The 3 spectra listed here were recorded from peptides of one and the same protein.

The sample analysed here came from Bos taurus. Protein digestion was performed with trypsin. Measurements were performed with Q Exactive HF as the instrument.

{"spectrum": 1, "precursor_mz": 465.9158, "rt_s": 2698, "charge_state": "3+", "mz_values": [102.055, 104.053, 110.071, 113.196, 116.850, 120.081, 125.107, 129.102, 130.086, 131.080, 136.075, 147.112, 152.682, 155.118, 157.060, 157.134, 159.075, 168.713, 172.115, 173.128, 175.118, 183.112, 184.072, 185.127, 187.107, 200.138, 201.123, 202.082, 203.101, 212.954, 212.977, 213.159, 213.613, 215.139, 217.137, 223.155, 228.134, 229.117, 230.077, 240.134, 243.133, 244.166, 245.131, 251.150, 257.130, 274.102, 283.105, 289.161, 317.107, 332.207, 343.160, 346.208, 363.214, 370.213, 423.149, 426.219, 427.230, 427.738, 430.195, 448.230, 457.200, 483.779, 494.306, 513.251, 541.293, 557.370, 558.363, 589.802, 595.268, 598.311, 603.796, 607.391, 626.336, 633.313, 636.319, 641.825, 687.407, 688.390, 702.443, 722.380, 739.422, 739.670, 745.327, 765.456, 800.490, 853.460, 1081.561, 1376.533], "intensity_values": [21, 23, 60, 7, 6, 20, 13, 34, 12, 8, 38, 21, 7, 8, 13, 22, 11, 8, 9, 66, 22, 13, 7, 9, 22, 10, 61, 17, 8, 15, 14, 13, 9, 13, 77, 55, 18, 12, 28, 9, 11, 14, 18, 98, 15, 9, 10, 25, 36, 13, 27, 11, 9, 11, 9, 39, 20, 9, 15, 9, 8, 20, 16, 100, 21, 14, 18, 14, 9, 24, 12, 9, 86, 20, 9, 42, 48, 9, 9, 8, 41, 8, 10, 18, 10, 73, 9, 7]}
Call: LSNDLNLLSHGGR
Match probability: 0.99
Not ruled out: none close
Peak identities: 175.118: y1; 289.161: y3; 426.219: y4; 213.613: y4²⁺; 513.251: y5; 257.130: y5²⁺; 626.336: y6; 739.422: y7; 370.213: y7²⁺; 853.460: y8; 427.230: y8²⁺; 483.779: y9²⁺; 1081.561: y10; 541.293: y10²⁺; 598.311: y11²⁺; 641.825: y12²⁺; 201.123: b2; 430.195: b4; 589.802: y11-NH3²⁺; 633.313: y12-NH3²⁺; 183.112: b2-H2O; 173.128: a2; 184.072: internal SN-H2O; 200.138: internal LN-CO; 202.082: internal SN; 228.134: internal LN; 229.117: internal DL; 230.077: internal ND; 317.107: internal SND; 343.160: internal NDL; 457.200: internal NDLN; 110.071: H immonium

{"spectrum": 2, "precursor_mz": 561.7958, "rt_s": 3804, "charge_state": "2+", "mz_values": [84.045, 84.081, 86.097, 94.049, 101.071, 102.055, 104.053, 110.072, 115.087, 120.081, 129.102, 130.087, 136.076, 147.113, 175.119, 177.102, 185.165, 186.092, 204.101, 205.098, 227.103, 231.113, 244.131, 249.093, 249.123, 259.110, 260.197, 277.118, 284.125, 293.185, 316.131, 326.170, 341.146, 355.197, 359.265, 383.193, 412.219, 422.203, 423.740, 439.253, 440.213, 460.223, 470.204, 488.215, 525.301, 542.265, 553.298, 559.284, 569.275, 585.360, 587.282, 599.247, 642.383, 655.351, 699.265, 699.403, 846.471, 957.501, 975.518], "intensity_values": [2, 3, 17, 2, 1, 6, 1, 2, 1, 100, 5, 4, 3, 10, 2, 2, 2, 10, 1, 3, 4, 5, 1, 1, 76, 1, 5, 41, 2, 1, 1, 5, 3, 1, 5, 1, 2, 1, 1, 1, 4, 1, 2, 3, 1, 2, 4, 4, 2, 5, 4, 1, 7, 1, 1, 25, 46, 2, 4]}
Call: FEFGGPEVLK
Match probability: 0.99
Not ruled out: none close
Peak identities: 147.113: y1; 260.197: y2; 359.265: y3; 585.360: y5; 293.185: y5²⁺; 642.383: y6; 699.403: y7; 846.471: y8; 423.740: y8²⁺; 975.518: y9; 277.118: b2; 129.102: y1-H2O; 130.087: y1-NH3; 957.501: y9-H2O; 259.110: b2-H2O; 249.123: a2; 177.102: internal FG-CO; 205.098: internal FG; 227.103: internal PE; 284.125: internal GPE; 326.170: internal PEV; 341.146: internal GGPE; 383.193: internal GPEV; 439.253: internal PEVL; 84.045: E-H2O immonium; 84.081: K-NH3 immonium; 86.097: L/I immonium; 102.055: E immonium; 120.081: F immonium

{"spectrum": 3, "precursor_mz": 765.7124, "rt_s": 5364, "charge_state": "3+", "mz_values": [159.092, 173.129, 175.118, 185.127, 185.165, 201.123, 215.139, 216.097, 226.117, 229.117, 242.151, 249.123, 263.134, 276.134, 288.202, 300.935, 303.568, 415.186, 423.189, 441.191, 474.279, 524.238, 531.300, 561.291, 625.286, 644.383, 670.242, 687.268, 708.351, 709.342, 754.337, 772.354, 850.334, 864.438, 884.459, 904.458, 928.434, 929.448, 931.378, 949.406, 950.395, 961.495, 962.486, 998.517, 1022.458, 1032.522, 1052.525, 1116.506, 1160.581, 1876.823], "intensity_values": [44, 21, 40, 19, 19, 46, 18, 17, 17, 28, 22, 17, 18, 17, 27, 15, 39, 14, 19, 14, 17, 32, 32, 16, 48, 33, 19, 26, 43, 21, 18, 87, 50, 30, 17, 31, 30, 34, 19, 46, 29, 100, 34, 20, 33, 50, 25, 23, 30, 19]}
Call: EEFQQFAAALQAGMEIGWLR
Match probability: 0.99
Not ruled out: none close
Peak identities: 175.118: y1; 288.202: y2; 474.279: y3; 531.300: y4; 644.383: y5; 904.458: y7; 961.495: y8; 1032.522: y9; 1160.581: y10; 1022.458: b9; 159.092: W immonium

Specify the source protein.
Zeta-crystallin (CRYZ, O97764).

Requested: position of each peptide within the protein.
FEFGGPEVLK (14-23), LSNDLNLLSHGGR (230-242), EEFQQFAAALQAGMEIGWLR (277-296).

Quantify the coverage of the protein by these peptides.
43 of 330 residues (13%).